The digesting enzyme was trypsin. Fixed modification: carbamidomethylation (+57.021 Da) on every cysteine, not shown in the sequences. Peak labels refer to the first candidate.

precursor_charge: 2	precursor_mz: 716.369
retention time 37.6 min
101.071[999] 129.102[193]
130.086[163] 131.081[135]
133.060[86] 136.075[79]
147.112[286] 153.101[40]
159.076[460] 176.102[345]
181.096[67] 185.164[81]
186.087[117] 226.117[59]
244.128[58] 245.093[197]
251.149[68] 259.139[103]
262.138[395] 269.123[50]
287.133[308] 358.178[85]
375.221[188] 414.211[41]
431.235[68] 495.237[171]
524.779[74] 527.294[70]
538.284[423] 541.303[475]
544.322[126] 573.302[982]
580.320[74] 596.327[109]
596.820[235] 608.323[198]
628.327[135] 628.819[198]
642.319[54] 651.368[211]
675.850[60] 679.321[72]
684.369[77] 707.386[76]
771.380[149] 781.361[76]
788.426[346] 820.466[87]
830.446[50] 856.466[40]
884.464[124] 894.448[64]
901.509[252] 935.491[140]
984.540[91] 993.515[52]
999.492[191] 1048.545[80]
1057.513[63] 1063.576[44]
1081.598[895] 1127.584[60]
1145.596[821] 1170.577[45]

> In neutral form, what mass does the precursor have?
Evaluating 2 × (m/z − 1.00728) gives 1430.723 Da.

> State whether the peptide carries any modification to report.
Yes, record oxidation on M5.

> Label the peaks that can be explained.
y1 +K at 147.112; y2 +D at 262.138; y3 +L at 375.221; y4 +Y at 538.284; y5 +I at 651.368; y6 +H at 788.426; y7 +I at 901.509; y8 +M[Oxidation] at 1048.545; y8++ at 524.779; y9 +P at 1145.596; y9++ at 573.302; b2 +TG at 159.076; b3 +Q at 287.133; b7 at 781.361; b8 +I at 894.448; b9 +Y at 1057.513; y1-H2O at 129.102; y1-NH3 at 130.086; y2-H2O at 244.128; y8-CH4SO at 984.540; y9-CH4SO at 1081.598; y9-H2O at 1127.584; y9-CH4SO++ at 541.303; y10-H2O++ at 628.327; y10-NH3++ at 628.819; b3-H2O at 269.123; b8-CH4SO at 830.446; b9-CH4SO at 993.515; a2 at 131.081; a3 at 259.139; parent-CH4SO++ at 684.369; int(GQ) at 186.087; int(QP) at 226.117; int(PM[Oxidation]) at 245.093; int(IH) at 251.149; int(PM[Oxidation]I) at 358.178; int(HIY) at 414.211; int(PM[Oxidation]IH) at 495.237; int(IHIY) at 527.294; int(PM[Oxidation]IHI) at 608.323; int(PM[Oxidation]IHIY) at 771.380; Imm-Q at 101.071; Imm-Y at 136.075

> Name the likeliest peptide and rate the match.
TGQPM[Oxidation]IHIYLDK
Assignment confidence: confident, 99%

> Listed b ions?
b2, b3, b7, b8 and b9.

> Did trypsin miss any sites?
No.

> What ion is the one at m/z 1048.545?
Ion: y8. m/z: 1048.545. Corresponds to the last 8 residues (MIHIYLDK), charge 1+.